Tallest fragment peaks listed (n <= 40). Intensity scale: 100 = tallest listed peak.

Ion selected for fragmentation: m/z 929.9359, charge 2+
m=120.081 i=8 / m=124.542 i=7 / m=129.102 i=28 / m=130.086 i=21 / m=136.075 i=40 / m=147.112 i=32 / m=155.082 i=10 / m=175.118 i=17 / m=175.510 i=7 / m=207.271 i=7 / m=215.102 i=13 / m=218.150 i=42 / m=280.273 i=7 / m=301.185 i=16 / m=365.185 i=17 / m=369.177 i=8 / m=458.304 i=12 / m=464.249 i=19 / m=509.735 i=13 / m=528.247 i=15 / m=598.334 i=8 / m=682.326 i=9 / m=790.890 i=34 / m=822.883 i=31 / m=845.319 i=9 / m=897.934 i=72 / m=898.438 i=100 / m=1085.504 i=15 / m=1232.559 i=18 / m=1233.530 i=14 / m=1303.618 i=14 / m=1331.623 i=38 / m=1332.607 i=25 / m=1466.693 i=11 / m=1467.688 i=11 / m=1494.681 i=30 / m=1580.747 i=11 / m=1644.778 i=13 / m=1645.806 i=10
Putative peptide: (+42.01)-ATPGASSARDEFVYM(+15.99)AK [99%]
PTMs: acetylation on the N-terminus and oxidation on M15 | Chemical formula: C80H123N21O28S | Intensity explained: 86% | Bonds covered: 10 of 16 | Neutral mass: 1857.857 Da | Order not fixed by the main ion series: A1-T2, P3-G4, A5-S6, S7-R9, D10-E11
Fragment ions: 147.112 [y1+ +K] | 218.150 [y2+ +A] | 365.185 [y3+ +M(+15.99)] | 528.247 [y4+ +Y] | 509.735 [y8++] | 1332.607 [y11+ +SAR] | 1644.778 [y15+] | 822.883 [y15++] | 215.102 [b2+ +(+42.01)-AT] | 369.177 [b4+ +PG] | 1085.504 [b11+] | 1232.559 [b12+ +F] | 1331.623 [b13+ +V] | 1494.681 [b14+ +Y] | 129.102 [y1-H2O+] | 130.086 [y1-NH3+] | 301.185 [y3-CH4SO+] | 464.249 [y4-CH4SO+] | 790.890 [y15-CH4SO++] | 1303.618 [a13+] | 1466.693 [a14+] | 897.934 [p-CH4SO++] | 155.082 [internal-PG] | 120.081 [imm. F] | 136.075 [imm. Y] | 898.438 [p-CH4SO++ M+1] | 1467.688 [a14+ M+1]

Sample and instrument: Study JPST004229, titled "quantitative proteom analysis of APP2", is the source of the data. Species of origin: Arabidopsis thaliana. Digestion enzyme: trypsin. MS instrument: Orbitrap Exploris 480 | fragmentation: HCD.